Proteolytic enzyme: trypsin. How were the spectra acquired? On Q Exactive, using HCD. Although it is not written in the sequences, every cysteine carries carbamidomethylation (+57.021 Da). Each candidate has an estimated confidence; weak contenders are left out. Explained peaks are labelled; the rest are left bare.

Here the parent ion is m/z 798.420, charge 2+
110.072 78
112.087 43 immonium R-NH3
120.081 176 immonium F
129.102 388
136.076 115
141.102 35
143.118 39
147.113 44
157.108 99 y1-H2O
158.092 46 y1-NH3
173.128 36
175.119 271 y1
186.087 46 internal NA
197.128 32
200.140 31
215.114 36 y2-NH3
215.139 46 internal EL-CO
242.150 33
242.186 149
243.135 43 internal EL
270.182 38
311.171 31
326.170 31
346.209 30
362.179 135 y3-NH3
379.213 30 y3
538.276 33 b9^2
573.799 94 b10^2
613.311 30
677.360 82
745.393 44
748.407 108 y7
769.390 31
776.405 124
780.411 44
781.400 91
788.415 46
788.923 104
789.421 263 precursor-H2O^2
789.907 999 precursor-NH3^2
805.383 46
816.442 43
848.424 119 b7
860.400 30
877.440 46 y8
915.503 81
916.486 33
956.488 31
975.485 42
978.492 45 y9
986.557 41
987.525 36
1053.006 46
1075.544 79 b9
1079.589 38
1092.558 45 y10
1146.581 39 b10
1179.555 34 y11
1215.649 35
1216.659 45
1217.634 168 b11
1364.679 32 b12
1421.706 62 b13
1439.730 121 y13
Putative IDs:
1) RFLSNTELNAAFGR 0.99
Intensity explained: 59%
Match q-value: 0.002
Observed mass: 1594.825 Da